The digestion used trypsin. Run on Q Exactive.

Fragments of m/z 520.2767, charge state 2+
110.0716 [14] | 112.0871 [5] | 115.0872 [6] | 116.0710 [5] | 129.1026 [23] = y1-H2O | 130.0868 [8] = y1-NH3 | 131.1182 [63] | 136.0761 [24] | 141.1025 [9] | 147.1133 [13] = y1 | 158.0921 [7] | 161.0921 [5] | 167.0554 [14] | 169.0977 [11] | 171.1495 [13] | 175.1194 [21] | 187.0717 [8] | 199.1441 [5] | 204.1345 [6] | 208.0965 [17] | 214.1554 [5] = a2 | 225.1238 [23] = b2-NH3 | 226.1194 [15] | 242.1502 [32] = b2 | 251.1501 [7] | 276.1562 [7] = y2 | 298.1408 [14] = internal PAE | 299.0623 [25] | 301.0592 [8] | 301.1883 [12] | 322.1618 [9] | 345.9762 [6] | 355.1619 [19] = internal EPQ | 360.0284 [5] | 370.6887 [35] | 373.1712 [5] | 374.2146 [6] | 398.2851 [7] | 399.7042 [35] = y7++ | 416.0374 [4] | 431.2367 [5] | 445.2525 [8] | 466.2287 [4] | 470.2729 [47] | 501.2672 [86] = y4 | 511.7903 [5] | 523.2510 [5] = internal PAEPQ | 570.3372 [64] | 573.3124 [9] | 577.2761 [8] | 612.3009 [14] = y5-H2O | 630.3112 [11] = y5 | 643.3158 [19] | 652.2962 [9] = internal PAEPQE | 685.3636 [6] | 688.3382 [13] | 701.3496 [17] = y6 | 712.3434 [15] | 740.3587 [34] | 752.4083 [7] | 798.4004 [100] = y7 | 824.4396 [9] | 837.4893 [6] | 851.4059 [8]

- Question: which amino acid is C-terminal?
  Lysine, written K.

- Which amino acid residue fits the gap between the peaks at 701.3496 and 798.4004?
  Measured gap 97.0508 versus residue mass 97.0528: a match to proline (P).

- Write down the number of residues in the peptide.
  The peptide is 9 residues long.

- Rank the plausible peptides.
  * LQPAEPQEK	near certain

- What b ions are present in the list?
  b2.

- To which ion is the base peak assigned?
  Ion: y7. m/z: 798.4004. Corresponds to the last 7 residues (PAEPQEK), charge 1+.